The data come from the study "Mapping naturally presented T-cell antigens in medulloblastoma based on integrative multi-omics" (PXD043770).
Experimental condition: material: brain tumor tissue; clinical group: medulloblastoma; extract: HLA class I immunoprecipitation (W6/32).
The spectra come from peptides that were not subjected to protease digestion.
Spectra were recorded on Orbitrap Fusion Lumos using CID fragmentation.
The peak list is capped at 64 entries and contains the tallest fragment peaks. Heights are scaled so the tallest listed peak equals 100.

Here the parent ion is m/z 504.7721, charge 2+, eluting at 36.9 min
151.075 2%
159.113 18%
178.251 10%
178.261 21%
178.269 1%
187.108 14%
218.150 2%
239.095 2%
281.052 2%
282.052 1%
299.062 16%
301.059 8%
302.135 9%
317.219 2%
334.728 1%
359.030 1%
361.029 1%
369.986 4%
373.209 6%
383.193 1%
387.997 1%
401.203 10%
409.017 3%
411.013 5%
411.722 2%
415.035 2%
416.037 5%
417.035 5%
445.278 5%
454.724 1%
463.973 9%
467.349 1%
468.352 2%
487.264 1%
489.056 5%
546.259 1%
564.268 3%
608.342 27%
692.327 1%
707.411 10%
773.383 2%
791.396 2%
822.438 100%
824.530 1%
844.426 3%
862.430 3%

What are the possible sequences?
SVDVYQVAK, 99%

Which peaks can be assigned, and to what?
218.150 -> y2, 317.219 -> y3, 445.278 -> y4, 608.342 -> y5, 707.411 -> y6, 822.438 -> y7, 411.722 -> y7^2+, 187.108 -> b2, 302.135 -> b3, 401.203 -> b4, 564.268 -> b5, 692.327 -> b6, 791.396 -> b7, 862.430 -> b8, 383.193 -> b4-H2O, 546.259 -> b5-H2O, 773.383 -> b7-H2O, 844.426 -> b8-H2O, 159.113 -> a2, 373.209 -> a4

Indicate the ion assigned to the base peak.
The signal at m/z 822.438 corresponds to y7, namely the last 7 residues (DVYQVAK), charge 1+.